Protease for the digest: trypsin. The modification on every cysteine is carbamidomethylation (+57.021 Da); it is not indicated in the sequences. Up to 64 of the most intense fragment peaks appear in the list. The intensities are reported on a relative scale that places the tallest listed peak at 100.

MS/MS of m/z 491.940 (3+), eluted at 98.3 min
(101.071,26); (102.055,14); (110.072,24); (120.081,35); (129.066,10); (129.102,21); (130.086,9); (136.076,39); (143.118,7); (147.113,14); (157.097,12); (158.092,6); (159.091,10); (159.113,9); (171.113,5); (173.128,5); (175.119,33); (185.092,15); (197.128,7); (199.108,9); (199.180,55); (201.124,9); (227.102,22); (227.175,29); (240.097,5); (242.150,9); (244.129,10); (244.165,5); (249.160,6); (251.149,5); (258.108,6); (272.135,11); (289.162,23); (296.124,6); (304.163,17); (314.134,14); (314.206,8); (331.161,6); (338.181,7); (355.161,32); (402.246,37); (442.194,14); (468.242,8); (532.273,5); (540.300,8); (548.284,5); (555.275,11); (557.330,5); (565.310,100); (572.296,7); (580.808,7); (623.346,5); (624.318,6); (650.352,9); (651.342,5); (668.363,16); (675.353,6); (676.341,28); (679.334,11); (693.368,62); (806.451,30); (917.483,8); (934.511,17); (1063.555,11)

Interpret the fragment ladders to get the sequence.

Since the precursor at m/z 491.940 has charge 3+, its neutral mass is 1472.798 Da.

We read the y series from the C-terminus, starting from water plus a proton (19.018):
y1 175.119: +156.101 = R
y2 289.162: +114.043 = N
y3 402.246: +113.084 = L/I
y4 565.310: +163.064 = Y
y5 693.368: +128.058 = Q
y6 806.451: +113.083 = L/I
y7 934.511: +128.060 = Q
y8 1063.555: +129.044 = E
Delta mass, final y ion to intact peptide (MH+): 410.25 = unidentified residues

The b series goes from the N-terminus, and its starting value is a proton (1.007):
b2 227.175: +226.168 = tentatively L/I + L/I
b3 314.206: +87.031 = S
b5 540.300: +226.094 = a mass that would fit E + P
b6 668.363: +128.063 = Q

Given the precursor mass, the b ion at 314.206 and the y ion at 1063.555 break bonds that are 97.05 apart: P

Reading, N- to C-terminus: (226.168 Da)SPEQLQYLNR (unresolved stretches are given as masses). Mass does not tell L from I, so L stands for either.

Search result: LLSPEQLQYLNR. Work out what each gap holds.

226.168 = LL (calculated 226.168)
Whole peptide: calculated 1472.799 Da, measured 1472.798.

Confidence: very high, 99%
Explained peaks:
  175.119 y1+
  289.162 y2+
  402.246 y3+
  565.310 y4+
  693.368 y5+
  806.451 y6+
  934.511 y7+
  1063.555 y8+
  580.808 y9++
  624.318 y10++
  227.175 b2+
  314.206 b3+
  540.300 b5+
  668.363 b6+
  158.092 y1-NH3+
  272.135 y2-NH3+
  548.284 y4-NH3+
  676.341 y5-NH3+
  917.483 y7-NH3+
  572.296 y9-NH3++
  650.352 b6-H2O+
  199.180 a2+
  157.097 internal SP-CO
  173.128 internal LS-CO
  185.092 internal SP
  199.108 internal PE-CO
  201.124 internal LS
  227.102 internal PE
  240.097 internal EQ-H2O
  242.150 internal QL
  258.108 internal EQ
  296.124 internal SPE-H2O
  314.134 internal SPE
  355.161 internal PEQ
  442.194 internal SPEQ
  468.242 internal PEQL
  101.071 Imm-Q
  102.055 Imm-E
  136.076 Imm-Y